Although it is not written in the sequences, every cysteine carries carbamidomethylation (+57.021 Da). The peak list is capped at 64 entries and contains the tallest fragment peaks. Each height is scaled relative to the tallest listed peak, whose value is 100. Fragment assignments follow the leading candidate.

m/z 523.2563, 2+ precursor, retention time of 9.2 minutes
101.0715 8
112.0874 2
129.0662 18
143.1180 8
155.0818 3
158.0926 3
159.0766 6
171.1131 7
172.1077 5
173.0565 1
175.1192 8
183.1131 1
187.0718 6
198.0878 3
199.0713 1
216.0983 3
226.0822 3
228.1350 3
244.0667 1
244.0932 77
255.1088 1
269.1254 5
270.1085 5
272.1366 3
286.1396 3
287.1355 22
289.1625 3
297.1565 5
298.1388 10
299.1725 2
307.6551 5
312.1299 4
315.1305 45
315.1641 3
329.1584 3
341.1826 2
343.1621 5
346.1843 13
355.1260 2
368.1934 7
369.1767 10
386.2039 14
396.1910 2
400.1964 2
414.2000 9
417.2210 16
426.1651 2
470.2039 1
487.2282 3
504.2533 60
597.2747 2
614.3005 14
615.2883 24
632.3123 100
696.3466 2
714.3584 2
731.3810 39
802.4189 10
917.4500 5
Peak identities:
175.1192 → y1
289.1625 → y2
346.1843 → y3
417.2210 → y4
504.2533 → y5
632.3123 → y6
731.3810 → y7
802.4189 → y8
917.4500 → y9
129.0662 → b2
244.0932 → b3
315.1305 → b4
414.2000 → b5
158.0926 → y1-NH3
272.1366 → y2-NH3
329.1584 → y3-NH3
400.1964 → y4-NH3
487.2282 → y5-NH3
614.3005 → y6-H2O
615.2883 → y6-NH3
307.6551 → y6-H2O²⁺
714.3584 → y7-NH3
226.0822 → b3-H2O
396.1910 → b5-H2O
101.0715 → a2
216.0983 → a3
287.1355 → a4
386.2039 → a5
143.1180 → internal AV-CO
159.0766 → internal SA
171.1131 → internal AV
173.0565 → internal GD
187.0718 → internal DA
228.1350 → internal VQ
286.1396 → internal DAV
297.1565 → internal VQS-H2O
299.1725 → internal AVQ
315.1641 → internal VQS
343.1621 → internal GDAV
112.0874 → R-NH3 immonium
Proposed sequence: AGDAVQSAGNR (prob. 99%)
Error: +3.1 ppm; Bond coverage: 9 of 10; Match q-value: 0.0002; Source protein: Antifreeze protein (D9Q98_007846, A0A9D4THN4); Position in protein: 202-212; Order taken from the database: A1-G2

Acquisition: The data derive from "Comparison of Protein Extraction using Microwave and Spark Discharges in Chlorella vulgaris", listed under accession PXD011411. Sample from Chlorella vulgaris. Recorded for this sample: material: whole cells; treatment: spark discharge; extract: pellet; time: directly processed. Digestion of the proteins employed trypsin. Measured on Q Exactive (HCD).